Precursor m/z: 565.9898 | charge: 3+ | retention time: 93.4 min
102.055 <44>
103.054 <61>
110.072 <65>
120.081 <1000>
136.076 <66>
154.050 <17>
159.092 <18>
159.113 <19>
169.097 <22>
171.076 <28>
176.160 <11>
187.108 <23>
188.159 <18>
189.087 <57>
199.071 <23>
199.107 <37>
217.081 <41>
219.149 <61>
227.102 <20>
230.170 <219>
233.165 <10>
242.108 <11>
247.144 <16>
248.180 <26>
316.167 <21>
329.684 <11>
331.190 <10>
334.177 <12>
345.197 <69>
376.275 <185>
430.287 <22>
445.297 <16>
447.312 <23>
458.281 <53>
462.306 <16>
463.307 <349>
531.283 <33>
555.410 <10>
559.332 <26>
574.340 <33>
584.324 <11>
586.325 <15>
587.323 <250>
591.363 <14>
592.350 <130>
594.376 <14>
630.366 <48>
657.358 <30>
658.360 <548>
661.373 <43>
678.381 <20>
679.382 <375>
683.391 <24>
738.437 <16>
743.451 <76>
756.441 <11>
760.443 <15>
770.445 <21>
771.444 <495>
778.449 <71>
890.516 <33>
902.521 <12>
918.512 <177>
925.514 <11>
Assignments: 376.275 [y1], 463.307 [y2], 592.350 [y3], 679.382 [y4], 778.449 [y5], 925.514 [y6], 345.197 [b1], 458.281 [b2], 587.323 [b3], 658.360 [b4], 771.444 [b5], 918.512 [b6], 445.297 [y2-H2O], 574.340 [y3-H2O], 661.373 [y4-H2O], 331.190 [y4-H2O²⁺], 760.443 [y5-H2O], 430.287 [a2], 559.332 [a3], 630.366 [a4], 743.451 [a5], 890.516 [a6], 159.113 [internal-VS-CO], 169.097 [internal-VS-H2O], 187.108 [internal-VS], 189.087 [internal-SE-CO], 199.071 [internal-SE-H2O], 217.081 [internal-SE], 219.149 [internal-FV-CO], 247.144 [internal-FV], 316.167 [internal-FVS-H2O], 334.177 [internal-FVS], 102.055 [immonium E], 120.081 [immonium F], 230.170 [whole tag]
Likeliest peptide: [TMT6plex]-DIEALFVSESK[TMT6plex] 0.99
PTMs: a TMT 6/10/11-plex tag on the N-terminus and a TMT 6/10/11-plex tag on K11
Calculated monoisotopic mass: 1694.9496 Da
Mass error: -1.2 ppm
Intensity explained: 87%
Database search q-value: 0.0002
Taxon: Bos taurus
Order taken from the database: none

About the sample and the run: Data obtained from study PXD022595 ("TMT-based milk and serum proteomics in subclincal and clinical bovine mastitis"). The material is from Bos taurus. Conditions of this sample: material: serum. Protein cleavage by trypsin. Recorded on Q Exactive.